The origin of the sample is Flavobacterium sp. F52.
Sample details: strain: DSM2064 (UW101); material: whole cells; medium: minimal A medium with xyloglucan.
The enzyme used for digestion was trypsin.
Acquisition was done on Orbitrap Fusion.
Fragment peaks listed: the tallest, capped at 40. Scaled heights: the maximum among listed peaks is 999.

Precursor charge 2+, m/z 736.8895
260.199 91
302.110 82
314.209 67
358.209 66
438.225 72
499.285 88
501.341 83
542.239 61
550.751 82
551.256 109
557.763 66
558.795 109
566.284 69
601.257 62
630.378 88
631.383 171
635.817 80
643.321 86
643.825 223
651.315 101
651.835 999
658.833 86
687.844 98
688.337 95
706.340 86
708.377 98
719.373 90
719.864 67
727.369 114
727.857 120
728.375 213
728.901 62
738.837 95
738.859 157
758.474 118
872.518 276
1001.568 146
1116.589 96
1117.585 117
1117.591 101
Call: GIWDENKEQLIK
Confidence: 0.99
Monoisotopic mass: 1471.7671 Da
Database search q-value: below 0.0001
Residues the ladder does not order: I11-K12
Matched peaks: y(2) (260.199), internal WD (302.110), internal KEQL (499.285), y(4) (501.341), b(9)-NH3^2 (542.239), b(9)^2 (550.751), b(9)^2 iso1 (551.256), y(9)^2 (558.795), b(5) (601.257), y(5) (630.378), y(10)-NH3^2 (643.321), y(10)^2 (651.835), y(11)^2 (708.377), precursor-NH3^2 (728.375), y(6) (758.474), y(7) (872.518), y(8) (1001.568), y(9) (1116.589), y(9) iso1 (1117.585), y(9) iso1 (1117.591)